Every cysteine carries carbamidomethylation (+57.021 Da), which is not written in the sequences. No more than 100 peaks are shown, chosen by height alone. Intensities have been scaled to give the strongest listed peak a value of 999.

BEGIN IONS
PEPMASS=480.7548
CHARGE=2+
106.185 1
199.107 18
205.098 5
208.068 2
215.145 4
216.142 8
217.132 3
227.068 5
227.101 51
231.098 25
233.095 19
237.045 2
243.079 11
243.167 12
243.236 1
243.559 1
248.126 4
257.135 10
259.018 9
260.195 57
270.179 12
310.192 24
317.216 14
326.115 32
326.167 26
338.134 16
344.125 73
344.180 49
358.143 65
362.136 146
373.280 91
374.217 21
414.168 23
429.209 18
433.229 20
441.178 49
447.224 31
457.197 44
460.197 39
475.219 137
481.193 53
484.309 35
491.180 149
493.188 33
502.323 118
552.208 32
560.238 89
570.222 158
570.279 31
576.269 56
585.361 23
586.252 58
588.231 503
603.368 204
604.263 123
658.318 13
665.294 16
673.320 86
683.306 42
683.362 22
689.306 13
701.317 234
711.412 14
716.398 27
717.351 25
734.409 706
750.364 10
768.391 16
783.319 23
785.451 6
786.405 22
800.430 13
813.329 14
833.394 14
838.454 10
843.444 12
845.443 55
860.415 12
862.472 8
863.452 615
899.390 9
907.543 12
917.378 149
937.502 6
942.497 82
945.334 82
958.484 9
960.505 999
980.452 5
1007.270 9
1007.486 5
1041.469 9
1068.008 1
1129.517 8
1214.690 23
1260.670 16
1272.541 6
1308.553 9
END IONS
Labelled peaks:
260.195 → y2 +LK
373.280 → y3 +I
502.323 → y4 +E
603.368 → y5 +T
734.409 → y6 +M
863.452 → y7 +E
227.101 → b2 +PE
358.143 → b3 +M
588.231 → b5 +TE
701.317 → b6 +I
243.167 → y2-NH3
484.309 → y4-H2O
585.361 → y5-H2O
716.398 → y6-H2O
845.443 → y7-H2O
441.178 → b4-H2O
570.222 → b5-H2O
683.306 → b6-H2O
199.107 → a2
560.238 → a5
673.320 → a6
960.505 → precursor
205.098 → int. MT-CO
231.098 → int. TE
233.095 → int. MT
326.167 → int. TEI-H2O
344.125 → int. EMT-H2O
344.180 → int. TEI
362.136 → int. EMT
475.219 → int. MTEI
491.180 → int. EMTE
Best match: PEMTEILK
Estimated probability: 99%
Not ruled out: none
Chemical formula: C42H73N9O14S
Intensity explained: 77%
Protein match: Electron transfer flavoprotein subunit alpha, mitochondrial (ETFA, P13804)
Protein positions: 324-331
Precursor neutral mass: 959.495 Da
Cleavage: one end was not made by the enzyme
Stretches of unproven order: L7-K8

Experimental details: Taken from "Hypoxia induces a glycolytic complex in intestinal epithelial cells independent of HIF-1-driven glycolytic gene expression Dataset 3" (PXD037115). The sample analysed here came from Homo sapiens. Sample details: strain: Caco-2; material: cells. enzyme=trypsin. Spectra were acquired on Q Exactive. Fragment peaks have been charge-reduced to 1+ wherever their charge could be determined.